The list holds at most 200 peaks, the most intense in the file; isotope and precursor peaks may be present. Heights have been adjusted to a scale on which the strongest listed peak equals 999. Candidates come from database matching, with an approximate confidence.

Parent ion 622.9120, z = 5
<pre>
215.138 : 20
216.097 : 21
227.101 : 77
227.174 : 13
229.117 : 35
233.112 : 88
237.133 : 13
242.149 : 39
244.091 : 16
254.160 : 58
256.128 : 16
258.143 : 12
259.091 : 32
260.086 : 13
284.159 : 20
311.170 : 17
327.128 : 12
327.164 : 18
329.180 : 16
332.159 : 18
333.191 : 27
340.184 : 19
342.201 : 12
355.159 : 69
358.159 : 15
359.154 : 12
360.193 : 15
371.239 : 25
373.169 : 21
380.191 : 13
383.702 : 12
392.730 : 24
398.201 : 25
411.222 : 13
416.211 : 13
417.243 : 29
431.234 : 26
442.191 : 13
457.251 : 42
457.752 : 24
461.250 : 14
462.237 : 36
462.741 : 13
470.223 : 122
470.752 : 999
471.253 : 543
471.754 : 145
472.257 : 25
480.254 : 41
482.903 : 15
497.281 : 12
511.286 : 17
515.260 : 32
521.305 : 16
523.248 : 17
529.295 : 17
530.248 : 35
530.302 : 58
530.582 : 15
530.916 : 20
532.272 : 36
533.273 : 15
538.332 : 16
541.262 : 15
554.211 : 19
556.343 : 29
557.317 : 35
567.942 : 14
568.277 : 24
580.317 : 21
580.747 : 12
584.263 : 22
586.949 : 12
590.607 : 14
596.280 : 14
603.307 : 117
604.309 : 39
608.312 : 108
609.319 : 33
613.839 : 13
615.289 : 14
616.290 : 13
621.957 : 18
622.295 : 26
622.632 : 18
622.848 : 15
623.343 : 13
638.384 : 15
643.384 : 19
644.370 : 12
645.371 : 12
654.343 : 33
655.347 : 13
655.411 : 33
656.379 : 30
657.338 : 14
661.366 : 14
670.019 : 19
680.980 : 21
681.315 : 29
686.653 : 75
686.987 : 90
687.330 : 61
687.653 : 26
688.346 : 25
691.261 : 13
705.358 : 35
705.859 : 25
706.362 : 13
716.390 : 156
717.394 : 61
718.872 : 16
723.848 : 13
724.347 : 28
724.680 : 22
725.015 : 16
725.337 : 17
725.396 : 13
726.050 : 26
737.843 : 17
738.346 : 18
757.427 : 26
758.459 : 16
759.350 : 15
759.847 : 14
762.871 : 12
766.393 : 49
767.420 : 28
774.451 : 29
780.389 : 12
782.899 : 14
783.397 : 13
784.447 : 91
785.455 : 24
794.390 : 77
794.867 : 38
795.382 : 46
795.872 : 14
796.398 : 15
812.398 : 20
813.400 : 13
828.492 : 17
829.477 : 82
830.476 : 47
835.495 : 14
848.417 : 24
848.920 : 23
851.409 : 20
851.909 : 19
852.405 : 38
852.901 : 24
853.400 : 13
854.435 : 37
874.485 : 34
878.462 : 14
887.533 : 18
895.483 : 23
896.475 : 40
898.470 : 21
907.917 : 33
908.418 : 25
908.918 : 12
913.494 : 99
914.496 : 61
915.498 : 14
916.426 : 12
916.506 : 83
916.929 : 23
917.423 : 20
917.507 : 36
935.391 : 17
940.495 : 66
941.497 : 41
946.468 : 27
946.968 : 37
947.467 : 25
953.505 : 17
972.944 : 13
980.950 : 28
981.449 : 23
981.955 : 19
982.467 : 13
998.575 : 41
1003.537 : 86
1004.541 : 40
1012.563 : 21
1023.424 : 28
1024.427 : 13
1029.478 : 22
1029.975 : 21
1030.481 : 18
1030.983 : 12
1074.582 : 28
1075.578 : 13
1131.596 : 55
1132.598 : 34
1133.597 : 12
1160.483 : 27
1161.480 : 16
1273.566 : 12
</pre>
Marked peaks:
int(PTG): 256.128
int(TGV): 258.143
y2: 333.191
b3: 340.184
int(PEQ): 355.159
int(TGVD): 373.169
int(PEQS): 442.191
y3: 461.250
y7-NH3²⁺: 462.237
y7-NH3²⁺ isotope: 462.741
int(PTGVD): 470.223
y7²⁺: 470.752
y7²⁺ isotope: 471.253
y7²⁺ 2nd isotope: 471.754
y7²⁺ 3rd isotope: 472.257
int(PRPE): 480.254
int(PEQSV): 541.262
b15³⁺: 567.942
b15³⁺ isotope: 568.277
int(PRPEQ): 608.312
int(PRPEQ) isotope: 609.319
b6: 654.343
b6 isotope: 655.347
y12²⁺: 705.358
y12²⁺ isotope: 705.859
y12²⁺ 2nd isotope: 706.362
b20³⁺: 724.347
b20³⁺ isotope: 724.680
b20³⁺ 2nd isotope: 725.015
b7: 767.420
b14²⁺: 794.390
b15²⁺: 851.409
b15²⁺ isotope: 851.909
b8: 898.470
y7: 940.495
y7 isotope: 941.497
Peptide candidates: {"IPEQSVIMLHAC[+57.0215]AHNPTGVDPRPEQWK": "fairly high, 90%"}
Modifications: carbamidomethylation on C12
Precursor mass error: +0.3 ppm
Matched intensity: 38%
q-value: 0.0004
Taxon: Sparus aurata
Observed mass: 3109.524 Da
Order not fixed by the main ion series: I1-E3, Q4-V6, L9-H14, P16-D20, P21-E24, W26-K27

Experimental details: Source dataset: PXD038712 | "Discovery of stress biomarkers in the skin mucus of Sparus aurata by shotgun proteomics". The sample was obtained from Sparus aurata. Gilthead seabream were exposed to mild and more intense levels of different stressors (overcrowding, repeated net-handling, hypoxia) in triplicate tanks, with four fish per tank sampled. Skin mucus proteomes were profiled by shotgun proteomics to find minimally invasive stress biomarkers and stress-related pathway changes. The sample: material: skin mucus; treatment: hypoxia. Enzyme used for proteolysis: trypsin. Source instrument: Q Exactive.